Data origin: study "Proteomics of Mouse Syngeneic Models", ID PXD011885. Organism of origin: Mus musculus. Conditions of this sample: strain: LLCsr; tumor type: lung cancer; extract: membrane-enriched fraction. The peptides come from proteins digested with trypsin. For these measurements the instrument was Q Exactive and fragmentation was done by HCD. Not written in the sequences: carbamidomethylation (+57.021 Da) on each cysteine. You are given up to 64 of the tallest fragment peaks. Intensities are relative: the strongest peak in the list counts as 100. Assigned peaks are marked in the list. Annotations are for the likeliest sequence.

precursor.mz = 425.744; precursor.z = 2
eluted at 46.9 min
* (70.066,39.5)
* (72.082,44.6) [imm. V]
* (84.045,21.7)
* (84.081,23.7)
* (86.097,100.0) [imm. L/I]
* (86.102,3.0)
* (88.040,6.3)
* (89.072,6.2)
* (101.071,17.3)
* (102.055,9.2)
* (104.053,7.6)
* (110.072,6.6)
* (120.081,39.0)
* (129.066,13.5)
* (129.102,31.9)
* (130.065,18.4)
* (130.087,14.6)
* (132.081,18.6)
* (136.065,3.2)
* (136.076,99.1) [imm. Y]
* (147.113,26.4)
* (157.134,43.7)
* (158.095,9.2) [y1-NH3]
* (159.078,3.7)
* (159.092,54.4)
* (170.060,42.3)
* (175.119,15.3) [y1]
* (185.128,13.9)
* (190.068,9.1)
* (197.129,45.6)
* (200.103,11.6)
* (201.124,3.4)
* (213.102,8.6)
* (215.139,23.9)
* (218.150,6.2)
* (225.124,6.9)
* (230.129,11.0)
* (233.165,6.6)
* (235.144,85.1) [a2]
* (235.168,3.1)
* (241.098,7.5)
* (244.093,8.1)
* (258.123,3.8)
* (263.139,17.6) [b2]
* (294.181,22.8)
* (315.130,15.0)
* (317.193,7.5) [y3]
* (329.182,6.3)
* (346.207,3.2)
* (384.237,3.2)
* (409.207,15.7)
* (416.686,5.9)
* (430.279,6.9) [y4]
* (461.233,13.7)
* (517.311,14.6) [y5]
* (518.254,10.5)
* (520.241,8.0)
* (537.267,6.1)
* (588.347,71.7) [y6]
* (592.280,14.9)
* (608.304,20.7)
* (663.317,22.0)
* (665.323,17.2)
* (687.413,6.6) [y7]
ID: YVASLAAR
Est. probability: 99%
PTMs: none
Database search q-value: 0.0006
Species: Mus musculus
Order not fixed by the main ion series: none